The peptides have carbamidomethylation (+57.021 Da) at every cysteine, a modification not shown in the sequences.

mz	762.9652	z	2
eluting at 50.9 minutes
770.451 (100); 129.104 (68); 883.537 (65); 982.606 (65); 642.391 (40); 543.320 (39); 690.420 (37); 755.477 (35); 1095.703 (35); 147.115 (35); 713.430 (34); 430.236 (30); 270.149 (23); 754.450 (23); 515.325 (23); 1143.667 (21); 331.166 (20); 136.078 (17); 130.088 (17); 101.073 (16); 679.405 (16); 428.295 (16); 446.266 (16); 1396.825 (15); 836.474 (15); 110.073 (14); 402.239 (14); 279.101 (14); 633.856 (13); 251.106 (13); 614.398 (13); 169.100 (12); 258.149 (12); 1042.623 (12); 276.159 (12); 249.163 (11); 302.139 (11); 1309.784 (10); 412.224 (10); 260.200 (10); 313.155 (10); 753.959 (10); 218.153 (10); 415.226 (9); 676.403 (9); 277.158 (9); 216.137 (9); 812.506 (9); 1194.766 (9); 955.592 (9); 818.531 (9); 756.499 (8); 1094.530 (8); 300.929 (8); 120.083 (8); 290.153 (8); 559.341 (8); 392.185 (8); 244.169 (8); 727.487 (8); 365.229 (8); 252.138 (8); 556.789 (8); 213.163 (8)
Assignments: {"y8": 770.451, "y1-H2O": 129.104, "y9": 883.537, "y10": 982.606, "b6": 642.391, "b5": 543.320, "b7": 755.477, "y1": 147.115, "y7": 713.430, "b4": 430.236, "parent-NH3++": 754.450, "a5": 515.325, "b3": 331.166, "y1-NH3": 130.088, "y4": 446.266, "y14": 1396.825, "a4": 402.239, "a6": 614.398, "y2-H2O": 258.149, "y2": 276.159, "int. SDV": 302.139, "y13": 1309.784, "b4-H2O": 412.224, "b3-H2O": 313.155, "parent-H2O++": 753.959, "int. SDVI": 415.226, "b2": 216.137, "b8": 812.506, "y12": 1194.766, "int. VI": 213.163}
Match: KSDVIVIGPGLGLEK (very strong, 99%)
Formula: C69H121N17O21
Mass error: +15.4 ppm
Explained intensity: 64%
Backbone bonds with an ion: 11 of 14
Organism: Carnobacterium maltaromaticum
Neutral mass: 1523.916 Da

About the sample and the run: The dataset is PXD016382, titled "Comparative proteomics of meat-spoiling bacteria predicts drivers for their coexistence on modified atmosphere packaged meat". The peptides come from proteins digested with trypsin. Peptides were fragmented with HCD and the spectra were recorded on Q Exactive HF-X.